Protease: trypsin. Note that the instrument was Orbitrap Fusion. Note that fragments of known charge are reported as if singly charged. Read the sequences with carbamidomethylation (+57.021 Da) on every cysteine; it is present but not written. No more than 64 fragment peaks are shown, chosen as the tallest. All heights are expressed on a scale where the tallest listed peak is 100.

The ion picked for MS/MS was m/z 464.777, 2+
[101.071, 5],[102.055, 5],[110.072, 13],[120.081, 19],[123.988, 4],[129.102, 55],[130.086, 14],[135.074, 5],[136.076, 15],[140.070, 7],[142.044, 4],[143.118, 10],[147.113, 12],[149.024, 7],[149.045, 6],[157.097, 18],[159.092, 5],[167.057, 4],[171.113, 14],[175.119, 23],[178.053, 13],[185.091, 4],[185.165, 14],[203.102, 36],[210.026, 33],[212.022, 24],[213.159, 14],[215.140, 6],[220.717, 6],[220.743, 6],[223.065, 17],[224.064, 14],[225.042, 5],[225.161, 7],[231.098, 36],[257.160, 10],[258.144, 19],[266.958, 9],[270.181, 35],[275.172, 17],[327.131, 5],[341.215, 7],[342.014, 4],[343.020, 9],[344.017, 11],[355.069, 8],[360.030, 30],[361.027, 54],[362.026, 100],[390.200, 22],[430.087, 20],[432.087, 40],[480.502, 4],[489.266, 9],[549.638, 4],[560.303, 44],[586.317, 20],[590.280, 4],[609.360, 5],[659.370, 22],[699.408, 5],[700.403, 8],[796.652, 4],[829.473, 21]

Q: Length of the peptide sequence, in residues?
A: Length: 9 residues.

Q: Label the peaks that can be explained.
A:
147.11  y1 +K
275.17  y2 +Q
390.20  y3 +D
489.27  y4 +V
560.30  y5 +A
659.37  y6 +V
829.47  y8 +GL
157.10  b2 +VG
270.18  b3 +L
130.09  y1-17
257.16  y2-18
258.14  y2-17
129.10  a2
341.22  int(GLVA)
101.07  imm Q

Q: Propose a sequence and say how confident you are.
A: VGLVAVDQK, 99%

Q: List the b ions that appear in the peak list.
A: b2 and b3.

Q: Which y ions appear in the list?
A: y1, y2, y3, y4, y5, y6 and y8.

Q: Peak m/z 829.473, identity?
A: m/z 829.473 is assigned as y8, that is, the last 8 residues (GLVAVDQK), charge 1+.

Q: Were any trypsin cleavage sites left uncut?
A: The peptide contains none.